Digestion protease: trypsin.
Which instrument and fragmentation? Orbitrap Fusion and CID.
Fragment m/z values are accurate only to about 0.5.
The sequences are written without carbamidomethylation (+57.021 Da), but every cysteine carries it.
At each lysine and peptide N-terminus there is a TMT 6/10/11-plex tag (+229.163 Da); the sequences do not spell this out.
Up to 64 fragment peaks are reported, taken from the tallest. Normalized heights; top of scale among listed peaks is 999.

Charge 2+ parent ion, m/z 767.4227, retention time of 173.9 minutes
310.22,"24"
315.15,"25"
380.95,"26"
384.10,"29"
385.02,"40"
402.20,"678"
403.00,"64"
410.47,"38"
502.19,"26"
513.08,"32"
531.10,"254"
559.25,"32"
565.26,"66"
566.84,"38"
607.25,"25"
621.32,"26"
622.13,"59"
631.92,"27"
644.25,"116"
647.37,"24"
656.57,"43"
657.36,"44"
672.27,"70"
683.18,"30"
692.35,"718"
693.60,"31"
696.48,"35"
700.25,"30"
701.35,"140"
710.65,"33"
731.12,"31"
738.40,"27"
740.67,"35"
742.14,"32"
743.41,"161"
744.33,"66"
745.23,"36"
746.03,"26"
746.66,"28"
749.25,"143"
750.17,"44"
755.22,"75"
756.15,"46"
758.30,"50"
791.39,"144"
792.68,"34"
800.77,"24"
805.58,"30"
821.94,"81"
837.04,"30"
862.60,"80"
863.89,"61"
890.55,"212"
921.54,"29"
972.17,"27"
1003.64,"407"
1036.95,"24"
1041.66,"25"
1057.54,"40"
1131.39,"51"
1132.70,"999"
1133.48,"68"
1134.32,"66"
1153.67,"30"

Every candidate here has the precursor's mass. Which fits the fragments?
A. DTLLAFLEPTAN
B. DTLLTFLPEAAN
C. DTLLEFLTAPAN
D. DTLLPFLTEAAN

A, DTLLAFLEPTAN. Matched ions (b and y): 11 for A, 3 for B, 3 for C and 3 for D.

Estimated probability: 0.99
Labelled peaks: 402.20 y4; 531.10 y5 +E; 644.25 y6 +L; 791.39 y7 +F; 559.25 b3 +DTL; 672.27 b4 +L; 743.41 b5 +A; 890.55 b6 +F; 1003.64 b7 +L; 1132.70 b8 +E; 384.10 y4-H2O; 862.60 y8 or a6; 744.33 b5 iso1